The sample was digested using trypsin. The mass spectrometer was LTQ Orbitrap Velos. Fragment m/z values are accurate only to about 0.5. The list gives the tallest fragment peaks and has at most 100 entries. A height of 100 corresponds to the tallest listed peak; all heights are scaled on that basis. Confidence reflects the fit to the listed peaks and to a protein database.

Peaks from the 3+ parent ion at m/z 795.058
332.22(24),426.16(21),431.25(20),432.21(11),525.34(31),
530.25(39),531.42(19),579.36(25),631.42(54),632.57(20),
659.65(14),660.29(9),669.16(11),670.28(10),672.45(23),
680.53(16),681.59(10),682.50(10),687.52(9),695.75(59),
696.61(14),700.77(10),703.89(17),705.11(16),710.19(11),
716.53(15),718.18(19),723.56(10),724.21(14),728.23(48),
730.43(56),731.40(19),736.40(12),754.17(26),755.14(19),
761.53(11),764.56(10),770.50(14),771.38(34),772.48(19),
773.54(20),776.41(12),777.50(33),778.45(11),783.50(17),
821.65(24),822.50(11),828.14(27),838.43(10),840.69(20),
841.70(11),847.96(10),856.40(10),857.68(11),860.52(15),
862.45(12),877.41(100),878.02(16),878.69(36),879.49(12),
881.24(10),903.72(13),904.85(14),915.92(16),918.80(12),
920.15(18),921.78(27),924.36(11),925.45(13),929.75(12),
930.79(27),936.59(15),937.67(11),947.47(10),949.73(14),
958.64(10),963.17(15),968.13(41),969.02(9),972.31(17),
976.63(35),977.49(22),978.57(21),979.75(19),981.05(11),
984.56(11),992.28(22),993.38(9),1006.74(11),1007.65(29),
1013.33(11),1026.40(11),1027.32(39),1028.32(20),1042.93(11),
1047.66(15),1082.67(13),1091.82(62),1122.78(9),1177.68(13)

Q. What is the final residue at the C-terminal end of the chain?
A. Lysine, i.e. K.

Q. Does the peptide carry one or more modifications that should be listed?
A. Yes, this peptide has cyclisation to pyroglutamate on the N-terminus, oxidation on M7 and oxidation on M10.

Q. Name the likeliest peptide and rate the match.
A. [-17.0265]-QATAAVM[+15.9949]VSM[+15.9949]DDTAVFVTVVGQK - 90%

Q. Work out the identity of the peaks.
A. y3 at 332.22 | b5 at 426.16 | y4 at 431.25 | b6 at 525.34 | y5 at 530.25 | y5 M+1 at 531.42 | y6 at 631.42 | y7 at 730.43 | y7 M+1 at 731.40 | b8 at 771.38 | b8 M+1 at 772.48 | y8-NH3 at 860.52 | y9-H2O at 958.64 | b19-H2O++ at 968.13 | y9 at 976.63 | y9 M+1 at 977.49 | y10 at 1047.66

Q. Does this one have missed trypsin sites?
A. Missed sites: 0.